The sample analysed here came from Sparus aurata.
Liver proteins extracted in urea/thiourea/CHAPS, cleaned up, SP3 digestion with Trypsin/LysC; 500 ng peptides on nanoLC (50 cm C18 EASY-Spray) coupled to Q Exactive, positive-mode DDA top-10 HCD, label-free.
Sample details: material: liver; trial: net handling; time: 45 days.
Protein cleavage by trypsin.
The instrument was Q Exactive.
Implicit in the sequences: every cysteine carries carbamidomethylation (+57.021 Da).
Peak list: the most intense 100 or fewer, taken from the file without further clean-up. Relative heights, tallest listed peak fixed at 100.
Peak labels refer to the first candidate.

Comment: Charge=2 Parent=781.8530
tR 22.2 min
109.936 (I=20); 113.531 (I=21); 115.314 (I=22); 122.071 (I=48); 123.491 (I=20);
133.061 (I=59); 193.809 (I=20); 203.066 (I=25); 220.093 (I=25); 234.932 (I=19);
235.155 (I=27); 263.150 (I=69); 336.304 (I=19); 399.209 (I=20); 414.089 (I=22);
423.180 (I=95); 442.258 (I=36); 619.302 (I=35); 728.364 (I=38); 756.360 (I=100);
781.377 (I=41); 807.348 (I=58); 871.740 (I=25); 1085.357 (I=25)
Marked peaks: 756.360 -> y6 | 807.348 -> b7
Sequence: SSEVCPFCGKTYK (60%)
Observed mass: 1561.691 Da